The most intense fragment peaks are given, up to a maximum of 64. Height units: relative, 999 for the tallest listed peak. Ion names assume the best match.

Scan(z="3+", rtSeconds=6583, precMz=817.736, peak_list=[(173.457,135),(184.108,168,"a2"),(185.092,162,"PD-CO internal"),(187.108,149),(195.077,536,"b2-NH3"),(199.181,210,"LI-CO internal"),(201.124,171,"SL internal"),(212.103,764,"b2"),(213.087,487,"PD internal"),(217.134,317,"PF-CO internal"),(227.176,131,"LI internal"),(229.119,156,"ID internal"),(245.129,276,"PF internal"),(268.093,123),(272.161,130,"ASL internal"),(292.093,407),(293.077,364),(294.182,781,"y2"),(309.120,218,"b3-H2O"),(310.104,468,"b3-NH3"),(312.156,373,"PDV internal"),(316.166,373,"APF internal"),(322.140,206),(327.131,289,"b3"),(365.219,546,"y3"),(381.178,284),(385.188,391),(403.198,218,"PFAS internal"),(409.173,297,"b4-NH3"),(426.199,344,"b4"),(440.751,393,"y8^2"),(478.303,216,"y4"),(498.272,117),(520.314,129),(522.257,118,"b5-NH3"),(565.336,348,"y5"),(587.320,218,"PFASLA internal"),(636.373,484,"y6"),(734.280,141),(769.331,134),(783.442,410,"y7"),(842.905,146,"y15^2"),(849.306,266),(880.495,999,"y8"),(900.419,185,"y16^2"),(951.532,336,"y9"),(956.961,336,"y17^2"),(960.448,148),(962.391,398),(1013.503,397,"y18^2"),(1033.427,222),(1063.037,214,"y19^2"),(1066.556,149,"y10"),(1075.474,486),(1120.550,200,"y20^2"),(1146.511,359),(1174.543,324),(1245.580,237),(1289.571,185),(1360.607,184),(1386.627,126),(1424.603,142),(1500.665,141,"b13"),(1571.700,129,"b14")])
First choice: NPDVLIDREMSDDAPFASLAFK - 99%
Chemical formula: C108H167N27O36S | Bonds covered: 15 of 21 | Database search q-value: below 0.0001 | Protein match: Elongation factor G (fusA, D5RDY1) | Precursor neutral mass: 2450.186 Da

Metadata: Taxon: Fusobacterium nucleatum subsp. nucleatum ATCC 23726. Conditions of this sample: strain: ATCC 23726; material: cells; genome: NZ_CP028109.1. Proteins were proteolysed with trypsin. Spectra from Orbitrap Fusion, fragmentation method HCD.